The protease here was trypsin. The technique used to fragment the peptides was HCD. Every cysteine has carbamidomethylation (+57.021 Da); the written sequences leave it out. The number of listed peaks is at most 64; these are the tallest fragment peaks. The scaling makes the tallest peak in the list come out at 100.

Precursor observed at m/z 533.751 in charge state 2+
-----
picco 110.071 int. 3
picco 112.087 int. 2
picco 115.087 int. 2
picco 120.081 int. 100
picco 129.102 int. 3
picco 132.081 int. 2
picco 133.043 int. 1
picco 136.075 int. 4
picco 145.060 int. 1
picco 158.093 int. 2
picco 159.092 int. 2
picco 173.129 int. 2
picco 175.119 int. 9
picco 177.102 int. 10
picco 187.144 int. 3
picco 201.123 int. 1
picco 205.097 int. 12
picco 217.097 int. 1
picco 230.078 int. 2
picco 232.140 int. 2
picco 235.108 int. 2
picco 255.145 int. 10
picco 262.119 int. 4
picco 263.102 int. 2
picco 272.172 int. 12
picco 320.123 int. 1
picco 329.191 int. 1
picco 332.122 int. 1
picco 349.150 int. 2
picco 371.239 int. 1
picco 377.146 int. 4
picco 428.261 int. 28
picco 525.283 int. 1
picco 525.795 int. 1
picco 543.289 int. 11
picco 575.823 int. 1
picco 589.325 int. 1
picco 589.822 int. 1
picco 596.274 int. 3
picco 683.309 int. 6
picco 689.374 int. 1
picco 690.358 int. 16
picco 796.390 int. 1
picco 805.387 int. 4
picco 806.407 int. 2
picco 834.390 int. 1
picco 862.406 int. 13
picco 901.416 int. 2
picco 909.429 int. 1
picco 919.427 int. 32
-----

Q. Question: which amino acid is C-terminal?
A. R (arginine).

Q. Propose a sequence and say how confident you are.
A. FGGDFDGVPR
Assignment confidence: near certain

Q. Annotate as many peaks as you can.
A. 120.081 -> immonium F | 919.427 -> y9 | 428.261 -> y4 | 690.358 -> y6 | 862.406 -> y8 | 205.097 -> b2 | 272.172 -> y2 | 543.289 -> y5 | 255.145 -> y2-17 | 177.102 -> a2 | 175.119 -> y1 | 262.119 -> b3 | 805.387 -> y7 | 377.146 -> b4 | 235.108 -> int(DF-28) | 158.093 -> y1-17 | 230.078 -> int(GGD) | 112.087 -> immonium R-17 | 263.102 -> int(DF) | 349.150 -> a4 | 901.416 -> y9-18 | 371.239 -> y3 | 525.283 -> y5-18 | 320.123 -> int(GDF)

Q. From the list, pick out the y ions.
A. y1, y2, y3, y4, y5, y6, y7, y8 and y9.

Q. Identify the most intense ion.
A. m/z 120.081 is identified as immonium F, representing the immonium ion of phenylalanine.

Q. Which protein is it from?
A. Dipeptidase 1 (DPEP1, P16444), residues 301 to 310.